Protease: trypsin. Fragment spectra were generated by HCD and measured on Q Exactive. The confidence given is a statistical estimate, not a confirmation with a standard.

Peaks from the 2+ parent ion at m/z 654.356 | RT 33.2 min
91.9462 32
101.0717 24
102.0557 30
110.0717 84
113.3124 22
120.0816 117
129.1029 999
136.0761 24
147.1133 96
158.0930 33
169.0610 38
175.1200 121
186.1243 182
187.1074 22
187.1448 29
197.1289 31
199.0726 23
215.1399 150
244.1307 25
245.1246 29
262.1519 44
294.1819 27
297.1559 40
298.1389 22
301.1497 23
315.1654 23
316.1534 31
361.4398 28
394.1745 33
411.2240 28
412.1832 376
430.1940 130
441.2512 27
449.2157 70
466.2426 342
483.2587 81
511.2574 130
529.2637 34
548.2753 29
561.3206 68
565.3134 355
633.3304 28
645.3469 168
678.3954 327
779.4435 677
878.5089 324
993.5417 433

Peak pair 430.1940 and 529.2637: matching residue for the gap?
Gap of 99.0697 observed, consistent with residue mass 99.0684 for valine (V).

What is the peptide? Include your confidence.
* EGKDVTIVGFSR: 99%

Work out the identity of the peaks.
175.1200 y1+, 262.1519 y2+, 466.2426 y4+, 565.3134 y5+, 678.3954 y6+, 779.4435 y7+, 878.5089 y8+, 993.5417 y9+, 561.3206 y10++, 315.1654 b3+, 430.1940 b4+, 529.2637 b5+, 158.0930 y1-NH3+, 245.1246 y2-NH3+, 449.2157 y4-NH3+, 169.0610 b2-H2O+, 297.1559 b3-H2O+, 298.1389 b3-NH3+, 412.1832 b4-H2O+, 511.2574 b5-H2O+, 102.0557 a1+, 645.3469 prec-H2O++, 186.1243 internal GK, 187.1448 internal TI-CO, 197.1289 internal TI-H2O, 215.1399 internal TI, 244.1307 internal KD, 301.1497 internal GKD, 316.1534 internal DVT, 120.0816 imm. F

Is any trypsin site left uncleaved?
Missed after K3; count 1.

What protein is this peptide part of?
Pyruvate dehydrogenase E1 component subunit beta, mitochondrial (pdhB, Q86HX0), residues 229 to 240.

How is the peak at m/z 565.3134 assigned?
m/z 565.3134 is assigned as y5+, that is, the last 5 residues (VGFSR), charge 1+.

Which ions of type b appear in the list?
b3, b4 and b5.